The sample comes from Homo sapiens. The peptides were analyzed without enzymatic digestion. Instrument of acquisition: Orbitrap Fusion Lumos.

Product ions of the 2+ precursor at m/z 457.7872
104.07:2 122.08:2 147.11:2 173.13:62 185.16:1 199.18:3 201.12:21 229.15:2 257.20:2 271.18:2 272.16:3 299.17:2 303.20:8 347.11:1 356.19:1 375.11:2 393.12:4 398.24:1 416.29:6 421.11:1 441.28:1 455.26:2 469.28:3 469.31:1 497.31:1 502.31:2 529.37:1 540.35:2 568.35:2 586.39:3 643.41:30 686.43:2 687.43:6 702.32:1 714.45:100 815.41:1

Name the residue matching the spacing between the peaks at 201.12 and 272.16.
The distance between the peaks is 71.04, which fits the residue mass of alanine (A), 71.04.

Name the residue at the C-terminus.
That is lysine (K).

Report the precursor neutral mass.
Result 913.560 Da; calc: (m/z − 1.00728) × 2.

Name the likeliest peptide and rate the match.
{"SLAGGIIGVK": 0.99}

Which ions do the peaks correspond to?
147.11 is y1 | 173.13 is a2 | 201.12 is b2 | 229.15 is y2-NH3 | 272.16 is b3 | 299.17 is internal LAGG | 303.20 is y3 | 416.29 is y4 | 529.37 is y5 | 586.39 is y6 | 643.41 is y7 | 714.45 is y8

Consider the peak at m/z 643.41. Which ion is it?
You are looking at y7 at m/z 643.41, which corresponds to the last 7 residues (GGIIGVK), charge 1+.

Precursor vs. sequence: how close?
The deviation from the calculated m/z of 457.7871 is +0.2 ppm.

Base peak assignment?
Peak at m/z 714.45, assigned y8: the last 8 residues (AGGIIGVK), charge 1+.